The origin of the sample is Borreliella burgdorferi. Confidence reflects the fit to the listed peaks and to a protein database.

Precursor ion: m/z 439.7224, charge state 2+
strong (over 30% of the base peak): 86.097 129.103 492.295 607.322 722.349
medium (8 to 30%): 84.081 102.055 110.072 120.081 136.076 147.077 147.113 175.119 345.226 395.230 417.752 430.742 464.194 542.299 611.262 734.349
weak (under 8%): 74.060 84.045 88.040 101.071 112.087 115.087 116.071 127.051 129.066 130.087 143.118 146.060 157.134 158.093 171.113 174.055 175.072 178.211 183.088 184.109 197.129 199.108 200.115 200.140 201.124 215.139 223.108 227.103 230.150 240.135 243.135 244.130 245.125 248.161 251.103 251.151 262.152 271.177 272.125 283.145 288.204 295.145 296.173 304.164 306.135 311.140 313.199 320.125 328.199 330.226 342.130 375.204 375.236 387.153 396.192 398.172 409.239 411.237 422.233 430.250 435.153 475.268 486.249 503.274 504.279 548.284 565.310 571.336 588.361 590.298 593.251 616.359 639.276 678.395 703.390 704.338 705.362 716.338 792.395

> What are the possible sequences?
{"SSPN[+0.9840]IGFR": "99%"}

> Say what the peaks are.
m/z 86.097: imm(L/I)
m/z 112.087: imm(R-NH3)
m/z 120.081: imm(F)
m/z 147.077: a2
m/z 158.093: y1-NH3
m/z 175.072: b2
m/z 175.119: y1
m/z 244.130: a3
m/z 272.125: b3
m/z 304.164: y5²⁺
m/z 387.153: b4
m/z 475.268: y4-NH3
m/z 492.295: y4
m/z 590.298: y5-NH3
m/z 607.322: y5

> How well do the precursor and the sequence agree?
Calculation gives m/z 439.7220, hence an error of +1.0 ppm.

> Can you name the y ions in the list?
y1, y4 and y5.